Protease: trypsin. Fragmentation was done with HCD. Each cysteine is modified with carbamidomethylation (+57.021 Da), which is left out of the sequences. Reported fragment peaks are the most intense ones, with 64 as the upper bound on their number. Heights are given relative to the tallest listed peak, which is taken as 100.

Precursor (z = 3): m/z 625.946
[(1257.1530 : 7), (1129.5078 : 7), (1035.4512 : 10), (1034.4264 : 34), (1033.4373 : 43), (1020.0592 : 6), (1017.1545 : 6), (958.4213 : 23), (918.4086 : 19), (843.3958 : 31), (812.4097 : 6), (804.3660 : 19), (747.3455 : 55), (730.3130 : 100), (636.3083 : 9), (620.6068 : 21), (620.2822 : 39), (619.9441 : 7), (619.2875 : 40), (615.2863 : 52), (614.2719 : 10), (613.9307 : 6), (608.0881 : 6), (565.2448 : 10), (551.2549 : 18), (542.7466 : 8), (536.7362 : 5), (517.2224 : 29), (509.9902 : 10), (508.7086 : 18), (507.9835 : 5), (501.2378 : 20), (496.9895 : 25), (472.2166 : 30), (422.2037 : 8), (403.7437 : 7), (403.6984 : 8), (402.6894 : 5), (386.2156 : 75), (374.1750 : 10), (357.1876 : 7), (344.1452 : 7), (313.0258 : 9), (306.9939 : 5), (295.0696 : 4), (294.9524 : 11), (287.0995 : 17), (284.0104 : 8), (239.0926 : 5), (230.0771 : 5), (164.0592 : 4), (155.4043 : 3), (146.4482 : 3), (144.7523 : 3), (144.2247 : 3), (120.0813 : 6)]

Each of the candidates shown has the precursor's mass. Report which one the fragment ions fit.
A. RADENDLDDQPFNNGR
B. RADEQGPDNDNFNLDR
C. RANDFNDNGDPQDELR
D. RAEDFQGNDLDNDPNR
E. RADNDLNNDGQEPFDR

RAEDFQGNDLDNDPNR, listed as D. Ion matches (b and y): 1 for A, 1 for B, 0 for C, 19 for D and 0 for E.

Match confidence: secure
Peak identities: 386.2156 y3, 501.2378 y4, 615.2863 y5, 730.3130 y6, 843.3958 y7, 422.2037 y7++, 958.4213 y8, 536.7362 y9++, 565.2448 y10++, 357.1876 b3, 472.2166 b4, 619.2875 b5, 747.3455 b6, 374.1750 b6++, 804.3660 b7, 402.6894 b7++, 918.4086 b8, 1033.4373 b9, 517.2224 b9++, 508.7086 b9-NH3++, 619.9441 precursor-H2O+++, 230.0771 ND internal, 287.0995 GND internal, 344.1452 DLD internal, 120.0813 imm. F